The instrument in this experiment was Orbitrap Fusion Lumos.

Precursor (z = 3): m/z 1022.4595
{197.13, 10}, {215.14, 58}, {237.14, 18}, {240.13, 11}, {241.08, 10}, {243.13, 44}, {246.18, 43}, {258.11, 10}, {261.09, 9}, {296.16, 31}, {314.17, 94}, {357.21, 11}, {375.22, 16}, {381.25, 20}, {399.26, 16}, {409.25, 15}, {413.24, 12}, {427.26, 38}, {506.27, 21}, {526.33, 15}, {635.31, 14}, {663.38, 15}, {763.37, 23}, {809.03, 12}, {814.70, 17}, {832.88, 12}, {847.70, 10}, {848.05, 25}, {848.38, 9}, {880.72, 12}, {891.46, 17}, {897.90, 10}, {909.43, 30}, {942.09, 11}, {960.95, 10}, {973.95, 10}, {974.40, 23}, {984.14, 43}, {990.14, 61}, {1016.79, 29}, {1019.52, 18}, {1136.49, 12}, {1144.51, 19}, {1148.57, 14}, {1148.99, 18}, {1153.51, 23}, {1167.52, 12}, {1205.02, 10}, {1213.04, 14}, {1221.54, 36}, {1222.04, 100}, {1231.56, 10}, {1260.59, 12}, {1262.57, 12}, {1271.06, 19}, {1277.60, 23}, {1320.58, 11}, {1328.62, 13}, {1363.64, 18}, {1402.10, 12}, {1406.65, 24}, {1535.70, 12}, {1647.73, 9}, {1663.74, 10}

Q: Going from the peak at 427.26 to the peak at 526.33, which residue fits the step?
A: The gap comes to 99.07. The residue that fits is valine (V), residue mass 99.07.

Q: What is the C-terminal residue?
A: Lysine (K)

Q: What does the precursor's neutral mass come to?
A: The calculation (m/z − 1.00728) × 3 returns 3064.357 Da.

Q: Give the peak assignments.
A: 246.18: y2 +VK | 375.22: y3 +E | 506.27: y4 +M | 635.31: y5 +E | 763.37: y6 +Q | 891.46: y7 +K | 1019.52: y8 +Q | 1148.57: y9 +E | 1277.60: y10 +E | 1406.65: y11 +E | 1535.70: y12 +E | 960.95: y15^2 +KEQ | 243.13: b2 +EI | 314.17: b3 +A | 427.26: b4 +I | 526.33: b5 +V | 663.38: b6 +H | 357.21: y3-H2O | 1260.59: y10-NH3 | 1221.54: y20-H3PO4^2 | 296.16: b3-H2O | 409.25: b4-H2O | 1231.56: b21-H3PO4^2 | 1402.10: b23-NH3^2 | 215.14: a2 | 399.26: a4 | 1016.79: precursor-NH3^3 | 237.14: int. VH | 258.11: int. EQ | 261.09: int. EM | 1222.04: y20-H3PO4^2 M+1

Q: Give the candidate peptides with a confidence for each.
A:
1. EIAIVHS(ph)DAEKEQEEEEQKQEMEVK, 99%

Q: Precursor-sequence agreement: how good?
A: The calculated m/z equals 1022.4601; accordingly, the error equals -0.6 ppm.

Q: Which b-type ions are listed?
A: b2, b3, b4, b5 and b6.